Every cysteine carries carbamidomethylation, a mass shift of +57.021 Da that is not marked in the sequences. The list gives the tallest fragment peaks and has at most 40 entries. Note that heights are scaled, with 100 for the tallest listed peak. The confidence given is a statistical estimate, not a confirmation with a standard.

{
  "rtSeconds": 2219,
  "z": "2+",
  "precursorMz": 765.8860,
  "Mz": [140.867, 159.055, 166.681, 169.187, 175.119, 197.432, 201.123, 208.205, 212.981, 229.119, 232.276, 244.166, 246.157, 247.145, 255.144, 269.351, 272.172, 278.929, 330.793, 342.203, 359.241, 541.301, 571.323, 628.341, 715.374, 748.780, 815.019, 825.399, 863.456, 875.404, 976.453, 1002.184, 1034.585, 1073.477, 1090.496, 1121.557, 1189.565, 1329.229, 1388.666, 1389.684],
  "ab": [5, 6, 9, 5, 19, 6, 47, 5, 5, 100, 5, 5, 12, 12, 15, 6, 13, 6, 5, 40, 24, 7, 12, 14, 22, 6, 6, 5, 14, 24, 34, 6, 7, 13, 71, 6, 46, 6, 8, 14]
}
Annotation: 175.119 y1+; 246.157 y2+; 359.241 y3+; 571.323 y5+; 628.341 y6+; 715.374 y7+; 875.404 y8+; 976.453 y9+; 1090.496 y10+; 1189.565 y11+; 229.119 b2+; 342.203 b3+; 1073.477 y10-NH3+; 201.123 a2+
Candidate: DLIVNTCSGPDIAR - 99%
Elemental formula: C63H107N19O23S; Error: +4.3 ppm; Taxon: Homo sapiens; Residues whose order the peaks leave open: D1-L2, P10-D11

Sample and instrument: Species: Homo sapiens. Experimental condition: clinical group: histologically normal; time: adult; material: esophagus; extract: basic reversed-phase peptide fractionation; method: basic reversed-phase fractionation, LTQ Orbitrap Velos; fraction: 03. Fragmentation mode: HCD.